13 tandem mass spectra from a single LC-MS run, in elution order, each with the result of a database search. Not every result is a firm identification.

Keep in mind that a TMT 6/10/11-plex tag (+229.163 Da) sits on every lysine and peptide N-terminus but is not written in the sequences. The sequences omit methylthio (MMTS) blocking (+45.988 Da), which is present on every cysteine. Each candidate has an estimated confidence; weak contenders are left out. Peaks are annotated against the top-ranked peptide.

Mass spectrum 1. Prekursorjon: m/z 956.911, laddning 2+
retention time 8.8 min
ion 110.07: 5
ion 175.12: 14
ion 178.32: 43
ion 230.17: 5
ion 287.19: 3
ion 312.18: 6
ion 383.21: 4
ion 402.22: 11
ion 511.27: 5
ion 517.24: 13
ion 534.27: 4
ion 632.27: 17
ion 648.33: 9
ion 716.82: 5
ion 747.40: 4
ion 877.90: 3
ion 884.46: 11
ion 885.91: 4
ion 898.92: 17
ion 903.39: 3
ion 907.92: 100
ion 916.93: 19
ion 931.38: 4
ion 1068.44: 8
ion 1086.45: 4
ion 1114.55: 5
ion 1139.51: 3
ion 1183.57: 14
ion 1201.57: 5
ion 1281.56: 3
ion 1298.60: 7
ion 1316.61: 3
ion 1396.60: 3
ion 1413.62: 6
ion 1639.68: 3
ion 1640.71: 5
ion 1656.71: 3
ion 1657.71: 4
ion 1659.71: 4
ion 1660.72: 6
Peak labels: 175.12 -> y1 +R, 312.18 -> y2 +H, 383.21 -> y3 +A, 511.27 -> y4 +Q, 648.33 -> y5 +H, 747.40 -> y6 +V, 884.46 -> y7 +H, 1114.55 -> y9 +TE, 1281.56 -> y10 +S[Phospho], 287.19 -> b1 +G, 402.22 -> b2 +D, 517.24 -> b3 +D, 632.27 -> b4 +D, 1183.57 -> y10-H3PO4, 1298.60 -> y11-H3PO4, 1413.62 -> y12-H3PO4, 931.38 -> b7-H3PO4, 1068.44 -> b8-H3PO4, 716.82 -> b11-H3PO4^2, 1640.71 -> b13-H3PO4, 907.92 -> parent-H3PO4^2, 110.07 -> imm H, 230.17 -> intact tag
Candidates:
1. GDDDS[Phospho]TEHVHQAHR (prob. 95%)
Matched intensity: 67%
Backbone bonds with an ion: 12 of 13
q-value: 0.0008
Taxon: Mus musculus
Measured neutral mass: 1911.807 Da

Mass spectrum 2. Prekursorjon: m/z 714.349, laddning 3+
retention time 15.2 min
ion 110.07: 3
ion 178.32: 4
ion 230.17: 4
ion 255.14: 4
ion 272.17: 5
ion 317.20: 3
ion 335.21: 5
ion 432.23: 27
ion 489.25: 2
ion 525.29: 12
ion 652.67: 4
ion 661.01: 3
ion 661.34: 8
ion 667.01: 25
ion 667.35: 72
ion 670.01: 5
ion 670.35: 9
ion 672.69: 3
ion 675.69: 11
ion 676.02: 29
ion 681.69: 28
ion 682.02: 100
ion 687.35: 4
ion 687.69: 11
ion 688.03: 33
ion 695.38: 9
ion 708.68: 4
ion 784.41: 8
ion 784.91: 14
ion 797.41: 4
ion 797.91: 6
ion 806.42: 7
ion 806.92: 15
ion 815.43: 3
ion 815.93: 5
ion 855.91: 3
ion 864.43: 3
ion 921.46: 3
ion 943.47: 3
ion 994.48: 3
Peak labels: 272.17 -> y2 +PR, 695.38 -> y6, 525.29 -> y9^2 +PTR, 317.20 -> b1 +S, 432.23 -> b2 +N[Deamidated], 489.25 -> b3 +G, 255.14 -> y2-NH3, 806.42 -> y15-H3PO4^2, 994.48 -> b8-H3PO4, 681.69 -> parent-H3PO4^3, 708.68 -> parent-NH3^3, 110.07 -> imm H, 230.17 -> intact tag
Candidates:
1. SN[Deamidated]GPT[Phospho]HTSPTRPTPQPR (prob. 75%)
Measured neutral mass: 2140.025 Da

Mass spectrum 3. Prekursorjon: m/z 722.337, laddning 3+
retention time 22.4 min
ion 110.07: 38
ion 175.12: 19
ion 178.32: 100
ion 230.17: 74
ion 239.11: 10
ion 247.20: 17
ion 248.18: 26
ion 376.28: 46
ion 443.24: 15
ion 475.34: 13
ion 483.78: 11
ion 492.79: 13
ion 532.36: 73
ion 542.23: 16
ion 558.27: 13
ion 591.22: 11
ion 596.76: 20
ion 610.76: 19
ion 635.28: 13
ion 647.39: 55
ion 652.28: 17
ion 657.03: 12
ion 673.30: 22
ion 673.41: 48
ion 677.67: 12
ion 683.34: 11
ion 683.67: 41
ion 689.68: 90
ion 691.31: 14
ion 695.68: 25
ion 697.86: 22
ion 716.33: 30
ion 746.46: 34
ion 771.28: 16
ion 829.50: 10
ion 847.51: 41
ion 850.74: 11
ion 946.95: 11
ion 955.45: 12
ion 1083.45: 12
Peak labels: 376.28 -> y1 +K, 475.34 -> y2 +V, 532.36 -> y3 +G, 647.39 -> y4 +D, 746.46 -> y5 +V, 847.51 -> y6 +T, 492.79 -> y7^2 +H, 697.86 -> y11^2, 771.28 -> b5, 591.22 -> b9^2, 829.50 -> y6-H2O, 483.78 -> y7-H2O^2, 443.24 -> b3-H3PO4, 558.27 -> b4-H3PO4, 673.30 -> b5-H3PO4, 1083.45 -> b9-H3PO4, 542.23 -> b9-H3PO4^2, 610.76 -> b10-H3PO4^2, 689.68 -> parent-H3PO4^3, 716.33 -> parent-H2O^3, 239.11 -> HT internal, 110.07 -> imm H, 230.17 -> intact tag
Candidates:
1. GSS[Phospho]DDHGSEHTVDGVK (prob. 70%)
2. GS[Phospho]SDDHGSEHTVDGVK (prob. 30%)
The site of the modification is ambiguous.
Taxon: Mus musculus
Measured neutral mass: 2163.989 Da

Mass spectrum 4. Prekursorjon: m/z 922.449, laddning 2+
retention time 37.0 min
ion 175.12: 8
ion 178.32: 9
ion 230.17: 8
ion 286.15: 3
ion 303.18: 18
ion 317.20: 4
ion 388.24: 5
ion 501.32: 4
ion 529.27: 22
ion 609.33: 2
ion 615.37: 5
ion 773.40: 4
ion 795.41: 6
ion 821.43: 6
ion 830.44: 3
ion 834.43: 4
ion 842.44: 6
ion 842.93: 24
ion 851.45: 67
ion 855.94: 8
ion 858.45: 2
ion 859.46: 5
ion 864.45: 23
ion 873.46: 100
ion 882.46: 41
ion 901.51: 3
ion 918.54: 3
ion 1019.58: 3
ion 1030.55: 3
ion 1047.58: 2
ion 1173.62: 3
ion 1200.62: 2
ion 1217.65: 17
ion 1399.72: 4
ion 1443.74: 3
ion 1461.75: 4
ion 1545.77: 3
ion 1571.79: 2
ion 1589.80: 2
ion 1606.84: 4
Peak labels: 175.12 -> y1 +R, 303.18 -> y2 +Q, 529.27 -> y4 +PE, 317.20 -> b1 +S, 388.24 -> b2 +A, 501.32 -> b3 +L, 615.37 -> b4 +N, 918.54 -> b6 +FR, 1047.58 -> b7 +E, 286.15 -> y2-NH3, 901.51 -> b6-NH3, 1030.55 -> b7-NH3, 1217.65 -> b9-H3PO4, 609.33 -> b9-H3PO4^2, 1443.74 -> b11-H3PO4, 1571.79 -> b12-H3PO4, 1019.58 -> a7, 873.46 -> parent-H3PO4^2, 230.17 -> intact tag
Candidates:
1. SALNFRETS[Phospho]PEQR (prob. 95%)
Matched intensity: 48%
Backbone bonds with an ion: 9 of 12
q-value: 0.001
Taxon: Mus musculus
Measured neutral mass: 1842.883 Da

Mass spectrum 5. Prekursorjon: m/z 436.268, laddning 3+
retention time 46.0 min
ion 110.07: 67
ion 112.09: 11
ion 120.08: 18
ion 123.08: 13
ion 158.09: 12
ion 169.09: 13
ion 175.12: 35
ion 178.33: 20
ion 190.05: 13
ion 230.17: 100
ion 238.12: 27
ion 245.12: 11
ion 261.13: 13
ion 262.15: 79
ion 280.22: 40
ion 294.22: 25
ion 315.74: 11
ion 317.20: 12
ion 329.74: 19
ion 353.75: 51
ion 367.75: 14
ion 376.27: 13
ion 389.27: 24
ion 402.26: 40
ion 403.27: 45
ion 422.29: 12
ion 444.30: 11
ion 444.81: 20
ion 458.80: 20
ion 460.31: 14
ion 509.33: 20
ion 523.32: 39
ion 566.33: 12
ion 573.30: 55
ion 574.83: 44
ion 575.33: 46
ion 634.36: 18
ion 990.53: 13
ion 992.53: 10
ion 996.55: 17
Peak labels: 175.12 -> y1 +R, 262.15 -> y2 +S, 573.30 -> y5 +S[Dehydrated]LE, 294.22 -> b1^2 +K, 367.75 -> b2^2 +F, 402.26 -> b3^2 +S[Dehydrated], 458.80 -> b4^2 +L, 523.32 -> b5^2 +E, 158.09 -> y1-NH3, 245.12 -> y2-NH3, 112.09 -> imm R-NH3, 120.08 -> imm F, 230.17 -> intact tag
Candidates:
1. KFS[Dehydrated]LESR (prob. 90%)
Matched intensity: 43%
Backbone bonds with an ion: 6 of 6
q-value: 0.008
Taxon: Mus musculus
Measured neutral mass: 1305.782 Da

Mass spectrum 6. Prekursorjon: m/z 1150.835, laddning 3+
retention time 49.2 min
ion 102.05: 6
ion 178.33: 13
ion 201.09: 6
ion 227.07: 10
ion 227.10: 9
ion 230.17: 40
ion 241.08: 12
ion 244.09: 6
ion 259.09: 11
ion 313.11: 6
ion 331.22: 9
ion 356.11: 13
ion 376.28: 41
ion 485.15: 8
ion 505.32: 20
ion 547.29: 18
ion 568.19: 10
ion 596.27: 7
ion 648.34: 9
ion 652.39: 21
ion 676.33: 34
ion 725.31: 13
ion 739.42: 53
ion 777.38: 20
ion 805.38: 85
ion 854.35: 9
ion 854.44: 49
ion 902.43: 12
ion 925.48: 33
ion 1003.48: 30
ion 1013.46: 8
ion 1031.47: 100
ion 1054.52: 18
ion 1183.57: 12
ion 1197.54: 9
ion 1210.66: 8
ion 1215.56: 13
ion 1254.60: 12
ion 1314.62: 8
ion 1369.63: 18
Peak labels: 376.28 -> y1 +K, 505.32 -> y2 +Q[Deamidated], 652.39 -> y3 +F, 331.22 -> b1 +T, 547.29 -> b3 +SE, 676.33 -> b4 +E, 805.38 -> b5 +E, 902.43 -> b6 +P, 1031.47 -> b7 +E, 1215.56 -> b9 +PS, 1314.62 -> b10 +V, 1013.46 -> b7-H2O, 1197.54 -> b9-H2O, 648.34 -> a4, 777.38 -> a5, 1003.48 -> a7, 201.09 -> AE internal, 227.10 -> EP internal, 241.08 -> EE-H2O internal, 244.09 -> EN internal, 259.09 -> EE internal, 102.05 -> imm E, 230.17 -> intact tag
Candidates:
1. TSEEEPEPSVSENEEVDAEEANS[Phospho]FQ[Deamidated]K with an M+1 precursor (prob. 90%)
Matched intensity: 64%
Backbone bonds with an ion: 11 of 25
Taxon: Mus musculus
Measured neutral mass: 3449.483 Da (M+1 peak)

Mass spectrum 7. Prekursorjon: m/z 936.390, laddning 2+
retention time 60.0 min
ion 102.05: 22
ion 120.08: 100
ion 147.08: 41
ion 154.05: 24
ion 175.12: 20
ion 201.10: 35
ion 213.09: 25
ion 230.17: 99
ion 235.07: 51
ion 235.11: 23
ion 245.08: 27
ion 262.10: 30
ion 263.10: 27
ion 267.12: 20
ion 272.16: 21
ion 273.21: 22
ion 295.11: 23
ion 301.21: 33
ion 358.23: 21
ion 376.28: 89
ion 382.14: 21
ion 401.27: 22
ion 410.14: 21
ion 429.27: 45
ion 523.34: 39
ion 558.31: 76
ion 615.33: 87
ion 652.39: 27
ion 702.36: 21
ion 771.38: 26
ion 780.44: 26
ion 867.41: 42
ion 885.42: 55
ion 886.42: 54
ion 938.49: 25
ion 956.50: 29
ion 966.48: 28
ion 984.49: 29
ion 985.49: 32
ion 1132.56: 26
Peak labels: 147.08 -> y1 +Q, 262.10 -> y2 +D, 301.21 -> b1 +A, 358.23 -> b2 +G, 429.27 -> b3 +A, 558.31 -> b4 +E, 615.33 -> b5 +G, 702.36 -> b6 +S, 245.08 -> y2-NH3, 771.38 -> b7-H3PO4, 885.42 -> b8-H3PO4, 984.49 -> b9-H3PO4, 273.21 -> a1, 401.27 -> a3, 235.07 -> SM[Oxidation] internal, 235.11 -> FS internal, 263.10 -> FD internal, 267.12 -> M[Oxidation]F-CO internal, 295.11 -> M[Oxidation]F internal, 382.14 -> FSM[Oxidation] internal, 410.14 -> M[Oxidation]FD internal, 102.05 -> imm E, 120.08 -> imm F, 230.17 -> intact tag, 985.49 -> b9-H3PO4+i
Candidates:
1. AGAEGSS[Phospho]NVFSM[Oxidation]FDQ (prob. 85%)
2. AGAEGSSNVFS[Phospho]M[Oxidation]FDQ (prob. 10%)
The site of the modification is ambiguous.
Matched intensity: 66%
Backbone bonds with an ion: 8 of 14
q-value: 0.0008
Taxon: Mus musculus
Measured neutral mass: 1870.765 Da

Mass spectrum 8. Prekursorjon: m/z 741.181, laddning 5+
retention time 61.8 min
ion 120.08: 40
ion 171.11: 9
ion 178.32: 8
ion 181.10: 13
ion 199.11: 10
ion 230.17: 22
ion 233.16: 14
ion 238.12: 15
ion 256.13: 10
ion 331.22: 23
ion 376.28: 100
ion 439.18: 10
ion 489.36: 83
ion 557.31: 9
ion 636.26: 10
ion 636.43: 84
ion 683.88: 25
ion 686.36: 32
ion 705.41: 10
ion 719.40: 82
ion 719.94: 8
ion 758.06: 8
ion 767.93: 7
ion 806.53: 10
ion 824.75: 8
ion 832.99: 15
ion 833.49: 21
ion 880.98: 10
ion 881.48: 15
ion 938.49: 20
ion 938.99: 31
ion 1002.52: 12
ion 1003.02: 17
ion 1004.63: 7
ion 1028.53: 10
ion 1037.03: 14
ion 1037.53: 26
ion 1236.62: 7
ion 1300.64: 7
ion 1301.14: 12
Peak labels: 376.28 -> y1 +K, 489.36 -> y2 +L, 636.43 -> y3 +F, 806.53 -> y5 +GI, 1004.63 -> y7 +PT, 331.22 -> b1 +T, 557.31 -> b3 +PE, 686.36 -> b4 +E, 683.88 -> b8^2, 719.40 -> b9^2 +A, 767.93 -> b10^2 +P, 880.98 -> b12^2 +PE, 938.49 -> b13^2 +D, 1002.52 -> b14^2 +Q, 1037.03 -> b15-H3PO4^2, 1300.64 -> b20-H3PO4^2, 171.11 -> GI internal, 181.10 -> PT-H2O internal, 199.11 -> PT internal, 238.12 -> PTG-H2O internal, 256.13 -> PTG internal, 439.18 -> PPED internal, 120.08 -> imm F, 230.17 -> intact tag, 881.48 -> b12^2+i, 938.99 -> b13^2+i, 1003.02 -> b14^2+i, 1037.53 -> b15-H3PO4^2+i, 1301.14 -> b20-H3PO4^2+i
Candidates:
1. TPEEPPKEAPPEDQS[Phospho]PTAEEPTGIFLK (prob. 95%)
Matched intensity: 86%
Backbone bonds with an ion: 14 of 26
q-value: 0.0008
Taxon: Mus musculus
Measured neutral mass: 3700.869 Da

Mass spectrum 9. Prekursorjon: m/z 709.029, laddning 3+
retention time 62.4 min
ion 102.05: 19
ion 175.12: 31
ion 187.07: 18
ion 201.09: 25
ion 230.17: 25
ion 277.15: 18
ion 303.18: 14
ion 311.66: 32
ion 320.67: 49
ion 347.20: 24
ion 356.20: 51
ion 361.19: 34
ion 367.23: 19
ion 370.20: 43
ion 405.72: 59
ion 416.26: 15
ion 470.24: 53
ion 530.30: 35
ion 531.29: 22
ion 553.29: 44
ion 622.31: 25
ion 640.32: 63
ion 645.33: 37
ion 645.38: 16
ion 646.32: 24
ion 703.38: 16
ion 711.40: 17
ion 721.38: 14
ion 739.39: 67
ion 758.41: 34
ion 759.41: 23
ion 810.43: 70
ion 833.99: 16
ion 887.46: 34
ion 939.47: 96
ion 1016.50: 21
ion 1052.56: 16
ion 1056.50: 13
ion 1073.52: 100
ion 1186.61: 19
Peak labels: 175.12 -> y1 +R, 303.18 -> y2 +Q, 416.26 -> y3 +L, 530.30 -> y4 +N, 645.33 -> y5 +D, 758.41 -> y6 +I, 887.46 -> y7 +Q[Deamidated], 1016.50 -> y8 +E, 1073.52 -> y9 +G, 1186.61 -> y10 +L, 367.23 -> b1 +H, 553.29 -> b3 +AD, 277.15 -> b3^2, 640.32 -> b4 +S, 320.67 -> b4^2, 739.39 -> b5 +V, 370.20 -> b5^2, 810.43 -> b6 +A, 405.72 -> b6^2, 939.47 -> b7 +E, 470.24 -> b7^2, 1052.56 -> b8 +L, 1056.50 -> y9-NH3, 622.31 -> b4-H2O, 311.66 -> b4-H2O^2, 721.38 -> b5-H2O, 361.19 -> b5-H2O^2, 711.40 -> a5, 187.07 -> AD internal, 201.09 -> AE internal, 102.05 -> imm E, 230.17 -> intact tag
Candidates:
1. HADSVAELGEQ[Deamidated]IDNLQR (prob. 75%)
2. HADSVAELGEQIDN[Deamidated]LQR (prob. 20%)
The site of the modification is ambiguous.
Measured neutral mass: 2124.065 Da

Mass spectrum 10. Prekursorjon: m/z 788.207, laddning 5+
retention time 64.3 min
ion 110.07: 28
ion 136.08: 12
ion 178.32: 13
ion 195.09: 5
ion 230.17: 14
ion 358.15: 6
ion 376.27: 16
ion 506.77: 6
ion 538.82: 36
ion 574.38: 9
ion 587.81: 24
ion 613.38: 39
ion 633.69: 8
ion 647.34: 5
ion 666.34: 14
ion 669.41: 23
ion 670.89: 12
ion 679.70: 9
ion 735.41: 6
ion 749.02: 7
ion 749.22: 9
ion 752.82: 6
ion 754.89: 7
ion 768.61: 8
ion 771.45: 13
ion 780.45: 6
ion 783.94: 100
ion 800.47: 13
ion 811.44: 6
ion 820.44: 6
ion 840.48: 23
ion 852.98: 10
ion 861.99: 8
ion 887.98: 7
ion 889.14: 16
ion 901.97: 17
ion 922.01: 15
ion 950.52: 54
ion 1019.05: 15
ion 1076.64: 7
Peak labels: 376.27 -> y1 +K, 574.38 -> y3 +PT, 800.47 -> y5 +PE, 613.38 -> y9^2, 670.89 -> y10^2 +N[Deamidated], 735.41 -> y11^2 +E, 783.94 -> y12^2 +P, 840.48 -> y13^2 +L, 922.01 -> y14^2 +Y, 950.52 -> y15^2 +G, 1019.05 -> y16^2 +H, 679.70 -> y16^3, 889.14 -> y22^3, 669.41 -> b5-H3PO4, 587.81 -> b9-H3PO4^2, 820.44 -> b14-H3PO4^2, 901.97 -> b15-H3PO4^2, 768.61 -> parent-H3PO4^5, 195.09 -> HG internal, 358.15 -> YHG internal, 110.07 -> imm H, 136.08 -> imm Y, 230.17 -> intact tag
Candidates:
1. VASLS[Phospho]PART[Phospho]PPASLYHGYLPEN[Deamidated]GVLRPEPTK (prob. 90%)
Matched intensity: 73%
Backbone bonds with an ion: 12 of 30
Taxon: Mus musculus
Measured neutral mass: 3935.999 Da

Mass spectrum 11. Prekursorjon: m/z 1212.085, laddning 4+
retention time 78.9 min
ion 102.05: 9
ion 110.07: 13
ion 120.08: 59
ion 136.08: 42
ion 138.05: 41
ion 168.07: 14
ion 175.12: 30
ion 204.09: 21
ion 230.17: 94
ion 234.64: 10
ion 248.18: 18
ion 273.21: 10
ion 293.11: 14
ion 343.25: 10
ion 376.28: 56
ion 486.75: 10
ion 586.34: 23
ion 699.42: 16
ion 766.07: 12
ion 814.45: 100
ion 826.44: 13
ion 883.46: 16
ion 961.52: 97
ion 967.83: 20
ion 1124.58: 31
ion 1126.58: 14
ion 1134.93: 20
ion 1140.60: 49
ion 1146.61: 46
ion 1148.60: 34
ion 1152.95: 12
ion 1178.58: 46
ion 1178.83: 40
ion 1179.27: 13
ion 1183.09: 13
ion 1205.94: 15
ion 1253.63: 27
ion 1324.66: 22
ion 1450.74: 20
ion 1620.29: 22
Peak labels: 175.12 -> y1 +R, 234.64 -> y3^2 +HR, 486.75 -> y7^2, 343.25 -> b1 +L, 586.34 -> b3 +NE, 699.42 -> b4 +I, 814.45 -> b5 +D, 961.52 -> b6 +F, 1124.58 -> b7 +Y, 1253.63 -> b8 +E, 1324.66 -> b9 +A, 1148.60 -> y17-H2O^2, 293.11 -> YE internal, 102.05 -> imm E, 110.07 -> imm H, 120.08 -> imm F, 136.08 -> imm Y, 230.17 -> intact tag
Candidates:
1. LNEIDFYEAFMEEPM[Oxidation]TIPDKPNSEEEIVSFVEEHRR with an M+1 precursor (prob. 30%)
2. LNEIDFYEAFM[Oxidation]EEPMTIPDKPNSEEEIVSFVEEHRR with an M+1 precursor (prob. 30%)
3. LNEIDFYEAFM[Oxidation]EEPMTIPDKPN[Deamidated]SEEEIVSFVEEHRR (prob. 25%)
Taxon: Mus musculus
Measured neutral mass: 4844.311 Da (M+1 peak)

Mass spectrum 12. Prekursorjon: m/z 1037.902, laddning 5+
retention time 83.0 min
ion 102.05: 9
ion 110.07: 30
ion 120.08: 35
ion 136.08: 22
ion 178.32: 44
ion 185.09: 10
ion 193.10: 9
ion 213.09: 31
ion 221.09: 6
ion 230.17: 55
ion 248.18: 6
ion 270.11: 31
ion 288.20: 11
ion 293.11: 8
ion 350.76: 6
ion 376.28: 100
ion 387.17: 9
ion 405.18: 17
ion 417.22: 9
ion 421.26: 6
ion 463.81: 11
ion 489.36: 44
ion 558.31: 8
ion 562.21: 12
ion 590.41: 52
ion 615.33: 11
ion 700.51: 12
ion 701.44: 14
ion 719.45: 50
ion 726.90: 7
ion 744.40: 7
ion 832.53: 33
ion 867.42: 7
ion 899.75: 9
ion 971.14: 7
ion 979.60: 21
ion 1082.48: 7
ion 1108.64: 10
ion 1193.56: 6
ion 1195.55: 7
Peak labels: 376.28 -> y1 +K, 489.36 -> y2 +L, 590.41 -> y3 +T, 719.45 -> y4 +E, 832.53 -> y5 +L, 979.60 -> y6 +F, 1108.64 -> y7 +E, 700.51 -> b2 +LK, 350.76 -> b2^2, 463.81 -> b4^2 +PE, 701.44 -> y4-H2O, 185.09 -> DP-CO internal, 193.10 -> GY-CO internal, 213.09 -> DP internal, 221.09 -> GY internal, 270.11 -> PDG internal, 293.11 -> YE internal, 421.26 -> GIHI internal, 562.21 -> PDGYE internal, 102.05 -> imm E, 110.07 -> imm H, 120.08 -> imm F, 136.08 -> imm Y, 230.17 -> intact tag
Candidates:
1. LKPES[Phospho]MYETWEDDLDGIHIVAFAEEADPDGYEFLETLK with an M+2 precursor (prob. 30%)
2. LKPESMYET[Phospho]WEDDLDGIHIVAFAEEADPDGYEFLETLK with an M+2 precursor (prob. 15%)
3. LKPESMY[Phospho]ETWEDDLDGIHIVAFAEEADPDGYEFLETLK with an M+2 precursor (prob. 10%)
The site of the modification is ambiguous.
Measured neutral mass: 5184.474 Da (M+2 peak)

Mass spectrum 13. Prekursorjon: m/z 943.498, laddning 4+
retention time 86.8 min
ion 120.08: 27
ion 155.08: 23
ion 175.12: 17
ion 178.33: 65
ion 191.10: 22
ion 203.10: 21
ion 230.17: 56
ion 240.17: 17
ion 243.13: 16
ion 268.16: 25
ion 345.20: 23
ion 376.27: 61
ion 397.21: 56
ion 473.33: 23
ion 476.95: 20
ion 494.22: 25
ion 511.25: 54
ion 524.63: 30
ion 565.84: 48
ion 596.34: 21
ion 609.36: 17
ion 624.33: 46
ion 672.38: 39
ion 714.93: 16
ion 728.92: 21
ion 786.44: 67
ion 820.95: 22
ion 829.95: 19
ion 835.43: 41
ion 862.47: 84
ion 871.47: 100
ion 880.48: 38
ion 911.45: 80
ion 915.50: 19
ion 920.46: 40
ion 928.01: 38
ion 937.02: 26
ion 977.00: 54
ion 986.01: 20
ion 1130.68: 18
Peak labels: 191.10 -> y2 +TA, 345.20 -> b1 +D, 1130.68 -> b6, 565.84 -> b6^2, 609.36 -> b7^2 +S, 835.43 -> b11^2, 986.01 -> b14^2 +STI, 672.38 -> b9-H3PO4^2, 728.92 -> b10-H3PO4^2, 786.44 -> b11-H3PO4^2, 829.95 -> b12-H3PO4^2, 880.48 -> b13-H3PO4^2, 920.46 -> b13-H2O^2, 937.02 -> b14-H3PO4^2, 977.00 -> b14-H2O^2, 268.16 -> IPG internal, 397.21 -> PGIE internal, 511.25 -> PGIEN internal, 624.33 -> PGIENI internal, 230.17 -> intact tag
Candidates:
1. DKVLTDSGS[Phospho]LDSTIPGIENIITVTTEQLTTA (prob. 75%)
2. DKVLTDS[Phospho]GSLDSTIPGIENIITVTTEQLTTA (prob. 15%)
The site of the modification is ambiguous.
Taxon: Mus musculus
Measured neutral mass: 3769.963 Da

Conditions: The sample is from Mus musculus. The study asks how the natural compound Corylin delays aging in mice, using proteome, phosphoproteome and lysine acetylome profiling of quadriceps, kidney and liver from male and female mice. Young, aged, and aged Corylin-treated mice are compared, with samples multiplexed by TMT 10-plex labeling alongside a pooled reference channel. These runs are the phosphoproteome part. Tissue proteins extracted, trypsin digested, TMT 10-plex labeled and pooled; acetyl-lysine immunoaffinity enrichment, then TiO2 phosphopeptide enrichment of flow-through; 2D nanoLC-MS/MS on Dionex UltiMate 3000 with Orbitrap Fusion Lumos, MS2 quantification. The sample: strain: C57BL/6J; material: quadriceps muscle; extract: TiO2 phosphopeptide enrichment (acetyl-lysine flow-through); sex: female; mixed groups: young, aged, aged + Corylin, pooled reference. Protein cleavage by trypsin. The spectra were recorded on Orbitrap Fusion Lumos.